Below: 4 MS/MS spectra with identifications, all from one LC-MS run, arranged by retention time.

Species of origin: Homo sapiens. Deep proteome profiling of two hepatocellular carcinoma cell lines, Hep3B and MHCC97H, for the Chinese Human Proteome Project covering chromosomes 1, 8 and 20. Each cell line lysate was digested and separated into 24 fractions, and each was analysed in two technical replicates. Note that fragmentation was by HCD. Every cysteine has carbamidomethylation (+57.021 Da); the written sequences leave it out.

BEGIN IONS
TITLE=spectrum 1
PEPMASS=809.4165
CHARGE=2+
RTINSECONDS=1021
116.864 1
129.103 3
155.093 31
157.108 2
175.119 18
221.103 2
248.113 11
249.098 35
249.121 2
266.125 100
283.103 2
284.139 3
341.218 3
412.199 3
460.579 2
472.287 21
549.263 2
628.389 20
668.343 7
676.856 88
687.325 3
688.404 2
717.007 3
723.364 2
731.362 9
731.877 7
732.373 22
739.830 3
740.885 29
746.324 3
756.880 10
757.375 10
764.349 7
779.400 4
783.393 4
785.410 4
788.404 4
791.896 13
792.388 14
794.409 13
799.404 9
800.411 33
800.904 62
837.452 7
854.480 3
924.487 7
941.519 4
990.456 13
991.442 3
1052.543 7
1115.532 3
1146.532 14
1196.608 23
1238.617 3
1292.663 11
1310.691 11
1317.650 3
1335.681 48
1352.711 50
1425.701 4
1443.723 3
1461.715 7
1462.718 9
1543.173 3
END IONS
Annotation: y1 = 175.119; y4 = 472.287; y5 = 628.389; y7 = 854.480; y8 = 941.519; y11 = 1352.711; y11 2+ = 676.856; y12 2+ = 740.885; b2 = 266.125; b4 = 549.263; b6 = 764.349; b8 = 990.456; b9 = 1146.532; b12 = 1443.723; y1-H2O = 157.108; y7-NH3 = 837.452; y8-NH3 = 924.487; y9-NH3 = 1052.543; y10-NH3 = 1238.617; y11-NH3 = 1335.681; y11-NH3 2+ = 668.343; y12-H2O 2+ = 731.877; y12-NH3 2+ = 732.373; b2-H2O = 248.113; b2-NH3 = 249.098; b12-H2O = 1425.701; precursor-H2O 2+ = 800.411; precursor-NH3 2+ = 800.904; PW internal = 284.139; QPW internal = 412.199
Suggested sequence: HQPWQSPERPLSR
Confidence: firm
Calculated mass: 1616.8172 Da | Intensity explained: 74% | Cleavages seen: 8 of 12

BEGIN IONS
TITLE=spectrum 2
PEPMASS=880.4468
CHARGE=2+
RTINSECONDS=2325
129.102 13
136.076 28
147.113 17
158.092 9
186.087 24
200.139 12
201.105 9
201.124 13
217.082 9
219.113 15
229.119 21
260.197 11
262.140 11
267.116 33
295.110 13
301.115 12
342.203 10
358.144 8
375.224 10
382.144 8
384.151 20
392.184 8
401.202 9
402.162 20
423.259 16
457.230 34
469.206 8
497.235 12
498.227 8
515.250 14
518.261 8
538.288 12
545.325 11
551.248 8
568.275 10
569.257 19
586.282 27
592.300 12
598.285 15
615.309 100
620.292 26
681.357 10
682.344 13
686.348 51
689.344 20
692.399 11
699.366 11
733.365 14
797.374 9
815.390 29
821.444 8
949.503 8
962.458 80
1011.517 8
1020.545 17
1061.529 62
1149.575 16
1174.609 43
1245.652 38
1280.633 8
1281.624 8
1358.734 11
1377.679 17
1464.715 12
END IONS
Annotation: y1 = 147.113; y4 = 518.261; y5 = 615.309; y6 = 686.348; y7 = 815.390; y8 = 962.458; y9 = 1061.529; y10 = 1174.609; y11 = 1245.652; y12 = 1358.734; b2 = 186.087; b3 = 301.115; b4 = 402.162; b5 = 515.250; b6 = 586.282; b7 = 699.366; y1-H2O = 129.102; y5-NH3 = 598.285; y7-H2O = 797.374; b4-H2O = 384.151; b5-H2O = 497.235; b6-H2O = 568.275; b6-NH3 = 569.257; b7-H2O = 681.357; b7-NH3 = 682.344; a2 = 158.092; DT internal = 217.082; ADTL internal = 401.202; PNQE internal = 469.206
Suggested sequence: NADTLALVFEAPNQEK
Confidence: firm
Calculated mass: 1758.8788 Da | Intensity explained: 59% | Cleavages seen: 12 of 15

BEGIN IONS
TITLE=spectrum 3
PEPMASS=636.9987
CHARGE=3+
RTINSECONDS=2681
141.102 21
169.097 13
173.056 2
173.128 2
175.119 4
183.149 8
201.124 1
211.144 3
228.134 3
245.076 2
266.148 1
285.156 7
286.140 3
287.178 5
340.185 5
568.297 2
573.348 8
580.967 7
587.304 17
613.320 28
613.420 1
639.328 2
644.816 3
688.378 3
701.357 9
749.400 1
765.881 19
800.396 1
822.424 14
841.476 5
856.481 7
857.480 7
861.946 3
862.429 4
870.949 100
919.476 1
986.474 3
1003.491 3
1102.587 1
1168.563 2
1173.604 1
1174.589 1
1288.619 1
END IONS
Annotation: y1 = 175.119; y4 = 573.348; y4 2+ = 287.178; y5 = 688.378; y7 = 1003.491; y9 = 1173.604; y9 2+ = 587.304; y10 = 1288.619; y10 2+ = 644.816; y11 2+ = 701.357; y12 2+ = 765.881; y13 2+ = 822.424; y14 2+ = 870.949; y14 3+ = 580.967; y15 2+ = 919.476; y15 3+ = 613.320; b2 = 169.097; b3 = 266.148; y6-NH3 = 800.396; y7-NH3 = 986.474; y14-H2O 2+ = 861.946; y14-NH3 2+ = 862.429; a2 = 141.102; PI-CO internal = 183.149; PI internal = 211.144; ED internal = 245.076; DAV internal = 286.140; PIE internal = 340.185; PIELD internal = 568.297
Suggested sequence: APPIELDAVWEDIRER
Confidence: firm
Calculated mass: 1907.9741 Da | Intensity explained: 87% | Cleavages seen: 11 of 15

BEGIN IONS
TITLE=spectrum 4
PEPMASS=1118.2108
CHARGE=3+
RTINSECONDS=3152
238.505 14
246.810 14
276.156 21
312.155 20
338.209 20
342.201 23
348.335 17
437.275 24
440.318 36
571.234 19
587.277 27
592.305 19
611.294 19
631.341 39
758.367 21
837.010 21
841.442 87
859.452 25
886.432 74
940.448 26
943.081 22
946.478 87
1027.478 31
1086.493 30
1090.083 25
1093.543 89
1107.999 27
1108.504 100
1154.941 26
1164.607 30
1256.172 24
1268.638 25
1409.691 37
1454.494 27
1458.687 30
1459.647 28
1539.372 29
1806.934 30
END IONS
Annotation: y2 = 276.156; y5 = 631.341; y7 = 859.452; y8 = 946.478; y9 = 1093.543; y10 = 1164.607; y13 = 1409.691; b6 = 611.294; b7 = 758.367; b8 = 886.432; y7-H2O = 841.442; PVD internal = 312.155
Suggested sequence: GLEPVDFQPQAGFAAEGVESGTAFSDINLQEK selected as M+1
Confidence: good
Calculated mass: 3350.5943 Da | Intensity explained: 44% | Cleavages seen: 10 of 31